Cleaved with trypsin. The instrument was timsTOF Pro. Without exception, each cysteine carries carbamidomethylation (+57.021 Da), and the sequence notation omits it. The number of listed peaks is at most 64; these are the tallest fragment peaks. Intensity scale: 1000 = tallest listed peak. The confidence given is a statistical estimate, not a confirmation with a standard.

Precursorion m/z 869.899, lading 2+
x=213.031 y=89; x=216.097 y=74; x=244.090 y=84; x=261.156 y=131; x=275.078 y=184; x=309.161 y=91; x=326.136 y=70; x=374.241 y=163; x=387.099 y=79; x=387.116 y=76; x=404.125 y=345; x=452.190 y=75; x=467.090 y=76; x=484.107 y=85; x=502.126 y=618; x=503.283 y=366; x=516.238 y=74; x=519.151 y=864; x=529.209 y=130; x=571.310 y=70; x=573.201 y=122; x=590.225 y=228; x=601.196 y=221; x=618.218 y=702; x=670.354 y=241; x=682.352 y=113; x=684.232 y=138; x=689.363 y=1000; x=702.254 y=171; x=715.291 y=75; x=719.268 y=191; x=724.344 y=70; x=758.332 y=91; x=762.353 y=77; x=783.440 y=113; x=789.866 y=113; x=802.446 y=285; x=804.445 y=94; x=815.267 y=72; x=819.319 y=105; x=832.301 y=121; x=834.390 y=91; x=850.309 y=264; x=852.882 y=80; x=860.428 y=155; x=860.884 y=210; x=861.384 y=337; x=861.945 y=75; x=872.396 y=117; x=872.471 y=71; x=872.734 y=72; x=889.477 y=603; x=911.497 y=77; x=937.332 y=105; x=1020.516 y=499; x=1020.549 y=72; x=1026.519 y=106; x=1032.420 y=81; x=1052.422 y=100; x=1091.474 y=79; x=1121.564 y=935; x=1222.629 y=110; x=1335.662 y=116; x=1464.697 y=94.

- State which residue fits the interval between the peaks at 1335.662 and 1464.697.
  Observed 129.035, residue mass 129.043, matched to glutamate (E).

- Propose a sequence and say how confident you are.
  CNEDVTMSIWEINK
Confidence: 0.99

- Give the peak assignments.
  261.16  y2 +NK
374.24  y3 +I
503.28  y4 +E
689.36  y5 +W
802.45  y6 +I
889.48  y7 +S
1020.52  y8 +M
1121.56  y9 +T
1335.66  y11 +DV
1464.70  y12 +E
789.87  y13^2 +N
275.08  b2 +CN
404.13  b3 +E
519.15  b4 +D
618.22  b5 +V
719.27  b6 +T
850.31  b7 +M
937.33  b8 +S
724.34  y12-NH3^2
387.10  b3-NH3
502.13  b4-NH3
601.20  b5-NH3
832.30  b7-H2O
1032.42  b9-H2O
590.23  a5
860.88  prec-H2O^2
861.38  prec-NH3^2

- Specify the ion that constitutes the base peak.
  m/z 689.363 is y5: the last 5 residues (WEINK), charge 1+.

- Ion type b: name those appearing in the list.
  b2, b3, b4, b5, b6, b7 and b8.